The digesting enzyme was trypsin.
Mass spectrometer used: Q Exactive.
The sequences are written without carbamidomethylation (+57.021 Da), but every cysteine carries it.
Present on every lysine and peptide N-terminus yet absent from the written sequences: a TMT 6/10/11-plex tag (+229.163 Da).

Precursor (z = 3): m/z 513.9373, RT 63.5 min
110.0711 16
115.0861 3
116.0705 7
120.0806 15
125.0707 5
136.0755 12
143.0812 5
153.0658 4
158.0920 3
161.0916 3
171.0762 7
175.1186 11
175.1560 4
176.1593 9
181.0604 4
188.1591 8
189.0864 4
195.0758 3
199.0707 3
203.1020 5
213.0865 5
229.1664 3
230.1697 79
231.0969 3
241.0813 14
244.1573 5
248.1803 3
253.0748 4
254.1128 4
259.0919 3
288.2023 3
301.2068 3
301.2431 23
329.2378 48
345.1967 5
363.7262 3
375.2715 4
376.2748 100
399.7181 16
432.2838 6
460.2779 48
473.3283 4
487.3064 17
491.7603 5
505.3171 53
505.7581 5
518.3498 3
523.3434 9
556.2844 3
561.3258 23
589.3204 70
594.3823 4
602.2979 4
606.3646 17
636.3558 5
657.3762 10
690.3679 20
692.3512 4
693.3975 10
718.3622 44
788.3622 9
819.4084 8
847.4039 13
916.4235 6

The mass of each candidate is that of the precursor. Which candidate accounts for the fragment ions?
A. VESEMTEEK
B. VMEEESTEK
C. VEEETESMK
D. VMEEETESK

(B)

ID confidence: high
Assignments:
m/z 161.0916: int(ST-CO)
m/z 171.0762: int(ST-H2O)
m/z 189.0864: int(ST)
m/z 203.1020: int(TE-CO)
m/z 213.0865: int(TE-H2O)
m/z 230.1697: intact tag
m/z 231.0969: int(TE)
m/z 241.0813: int(EE-H2O)
m/z 244.1573: y2-H2O++
m/z 259.0919: int(EE)
m/z 301.2431: a1
m/z 329.2378: b1
m/z 376.2748: y1
m/z 432.2838: a2
m/z 460.2779: b2
m/z 487.3064: y2-H2O
m/z 505.3171: y2
m/z 561.3258: a3
m/z 589.3204: b3
m/z 606.3646: y3
m/z 690.3679: a4
m/z 693.3975: y4
m/z 718.3622: b4
m/z 819.4084: a5
m/z 847.4039: b5
m/z 916.4235: b6-H2O